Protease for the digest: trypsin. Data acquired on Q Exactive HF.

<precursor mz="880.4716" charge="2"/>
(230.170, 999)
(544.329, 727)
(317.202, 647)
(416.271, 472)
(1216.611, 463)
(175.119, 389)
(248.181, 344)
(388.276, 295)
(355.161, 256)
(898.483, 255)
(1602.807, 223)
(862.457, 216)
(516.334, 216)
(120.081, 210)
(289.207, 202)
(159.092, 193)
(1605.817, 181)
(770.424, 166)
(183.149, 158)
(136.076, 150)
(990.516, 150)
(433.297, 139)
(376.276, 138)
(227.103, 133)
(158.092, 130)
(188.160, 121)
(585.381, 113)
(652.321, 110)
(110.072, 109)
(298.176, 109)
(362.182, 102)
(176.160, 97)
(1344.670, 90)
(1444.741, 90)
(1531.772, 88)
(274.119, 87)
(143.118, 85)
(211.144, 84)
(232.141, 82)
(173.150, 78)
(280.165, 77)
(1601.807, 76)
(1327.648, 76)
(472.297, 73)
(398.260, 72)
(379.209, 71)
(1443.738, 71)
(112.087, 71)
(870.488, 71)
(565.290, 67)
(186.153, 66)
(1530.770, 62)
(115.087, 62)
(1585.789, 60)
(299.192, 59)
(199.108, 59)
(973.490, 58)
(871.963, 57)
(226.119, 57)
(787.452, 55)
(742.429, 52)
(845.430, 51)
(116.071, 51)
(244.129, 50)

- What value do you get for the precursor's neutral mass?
  Take the m/z, subtract 1.00728, multiply what remains by 2, and you get 1758.929 Da.

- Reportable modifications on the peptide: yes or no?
  Yes. To report: a TMT 6/10/11-plex tag on the N-terminus.

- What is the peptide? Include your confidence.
  (+229.16)-SVQPEQPISWFGR - 0.99

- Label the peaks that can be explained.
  [(175.119, "y1"), (232.141, "y2"), (379.209, "y3"), (565.290, "y4"), (652.321, "y5"), (862.457, "y7"), (990.516, "y8"), (1216.611, "y10"), (1344.670, "y11"), (1443.738, "y12"), (317.202, "b1"), (416.271, "b2"), (544.329, "b3"), (770.424, "b5"), (898.483, "b6"), (158.092, "y1-NH3"), (362.182, "y3-NH3"), (845.430, "y7-NH3"), (973.490, "y8-NH3"), (1327.648, "y11-NH3"), (398.260, "b2-H2O"), (289.207, "a1"), (388.276, "a2"), (516.334, "a3"), (742.429, "a5"), (870.488, "a6"), (871.963, "parent-NH3++"), (183.149, "internal-PI-CO"), (199.108, "internal-PE-CO"), (211.144, "internal-PI"), (226.119, "internal-QP"), (227.103, "internal-PE"), (274.119, "internal-SW"), (280.165, "internal-PIS-H2O"), (298.176, "internal-PIS"), (355.161, "internal-QPE"), (112.087, "imm(R-NH3)"), (120.081, "imm(F)"), (159.092, "imm(W)"), (230.170, "whole tag"), (1444.741, "y12 13C")]

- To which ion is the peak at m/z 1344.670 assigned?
  m/z 1344.670 represents y11, namely the last 11 residues (QPEQPISWFGR), charge 1+.

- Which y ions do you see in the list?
  y1, y2, y3, y4, y5, y7, y8, y10, y11 and y12.

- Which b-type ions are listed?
  b1, b2, b3, b5 and b6.